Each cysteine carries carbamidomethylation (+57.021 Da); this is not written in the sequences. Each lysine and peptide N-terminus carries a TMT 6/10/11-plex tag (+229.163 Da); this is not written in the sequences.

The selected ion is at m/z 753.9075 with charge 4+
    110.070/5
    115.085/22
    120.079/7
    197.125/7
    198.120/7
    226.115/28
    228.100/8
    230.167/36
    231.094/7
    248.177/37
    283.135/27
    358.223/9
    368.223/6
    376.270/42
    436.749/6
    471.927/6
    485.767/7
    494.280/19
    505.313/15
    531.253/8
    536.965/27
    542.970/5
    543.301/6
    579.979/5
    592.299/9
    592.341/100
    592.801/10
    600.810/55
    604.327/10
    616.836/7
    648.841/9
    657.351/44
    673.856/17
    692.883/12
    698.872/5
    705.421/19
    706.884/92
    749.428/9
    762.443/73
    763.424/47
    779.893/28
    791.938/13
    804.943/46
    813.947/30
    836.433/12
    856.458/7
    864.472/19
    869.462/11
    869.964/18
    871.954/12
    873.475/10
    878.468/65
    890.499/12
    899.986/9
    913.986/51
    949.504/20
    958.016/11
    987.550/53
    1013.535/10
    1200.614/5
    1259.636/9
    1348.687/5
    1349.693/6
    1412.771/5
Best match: QFTHSRVDLVLTEAAQPQGISEK - 99%
Monoisotopic mass: 3011.6446 Da | Explained intensity: 76% | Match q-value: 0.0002 | Protein match: PDZ domain-containing protein 2 (Pdzd2, E9Q1M1) | Species: Mus musculus | Measured neutral mass: 3011.601 Da
Annotation: imm(H) = 110.070, imm(F) = 120.079, int(QP-CO) = 198.120, int(QP) = 226.115, intact tag = 230.167, int(TE) = 231.094, int(PQG) = 283.135, b1 = 358.223, y1 = 376.270, y6-H2O^2+ = 436.749, y7-NH3^2+ = 485.767, y7^2+ = 494.280, y2 = 505.313, b12^3+ = 542.970, b7^2+ = 543.301, b8-NH3^2+ = 592.299, y3 = 592.341, b8-NH3^2+ 13C = 592.801, b8^2+ = 600.810, b9-NH3^2+ = 648.841, b9^2+ = 657.351, y4 = 705.421, b10^2+ = 706.884, y5 = 762.443, b11^2+ = 763.424, b12-H2O^2+ = 804.943, b12^2+ = 813.947, b13-H2O^2+ = 869.462, b13-H2O^2+ 13C = 869.964, y6-NH3 = 873.475, b13^2+ = 878.468, y6 = 890.499, b14^2+ = 913.986, b15^2+ = 949.504, y7 = 987.550, b16^2+ = 1013.535, b8 = 1200.614, b10 = 1412.771

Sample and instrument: Organism(s): Mus musculus. The sample: run type: fraction series; material: striatum; mixed conditions: vehicle + L-dopa and sitagliptin + L-dopa; fraction: fraction 03. Protein digestion was performed with trypsin. Setup: Orbitrap Exploris 240, HCD.